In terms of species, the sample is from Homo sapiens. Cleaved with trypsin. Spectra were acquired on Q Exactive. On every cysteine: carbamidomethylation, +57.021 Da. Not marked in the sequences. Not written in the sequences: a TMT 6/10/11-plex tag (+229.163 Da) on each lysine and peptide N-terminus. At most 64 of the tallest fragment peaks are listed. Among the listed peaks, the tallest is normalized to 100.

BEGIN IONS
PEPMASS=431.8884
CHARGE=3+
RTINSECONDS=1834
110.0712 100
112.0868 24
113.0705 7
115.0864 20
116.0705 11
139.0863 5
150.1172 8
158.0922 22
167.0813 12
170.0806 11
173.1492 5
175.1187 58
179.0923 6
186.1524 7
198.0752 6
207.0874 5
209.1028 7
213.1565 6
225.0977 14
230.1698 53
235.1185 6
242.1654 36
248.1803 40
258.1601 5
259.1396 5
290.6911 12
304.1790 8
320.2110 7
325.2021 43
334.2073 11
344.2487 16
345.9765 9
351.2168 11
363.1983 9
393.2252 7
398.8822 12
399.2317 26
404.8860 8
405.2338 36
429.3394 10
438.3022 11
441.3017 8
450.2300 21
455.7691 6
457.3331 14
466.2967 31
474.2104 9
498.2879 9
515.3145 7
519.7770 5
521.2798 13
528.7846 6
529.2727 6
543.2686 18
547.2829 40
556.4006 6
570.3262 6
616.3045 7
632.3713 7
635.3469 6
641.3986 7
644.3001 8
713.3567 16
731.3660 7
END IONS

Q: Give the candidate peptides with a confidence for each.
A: {"PRPS(ph)PSSTR": "very strong"}

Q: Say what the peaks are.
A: 175.1187 = y1, 363.1983 = y3, 450.2300 = y4, 547.2829 = y5, 242.1654 = b2^2+, 290.6911 = b3^2+, 158.0922 = y1-NH3, 259.1396 = y2-NH3, 529.2727 = y5-H2O, 616.3045 = y6-H3PO4, 713.3567 = y7-H3PO4, 466.2967 = b2-NH3, 325.2021 = b4-H3PO4^2+, 399.2317 = prec-H3PO4^3+, 112.0868 = Imm-R-NH3, 230.1698 = cleaved tag

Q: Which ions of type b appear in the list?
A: b2 and b3.

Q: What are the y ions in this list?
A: y1, y3, y4 and y5.

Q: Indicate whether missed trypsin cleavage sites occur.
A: No missed cleavages.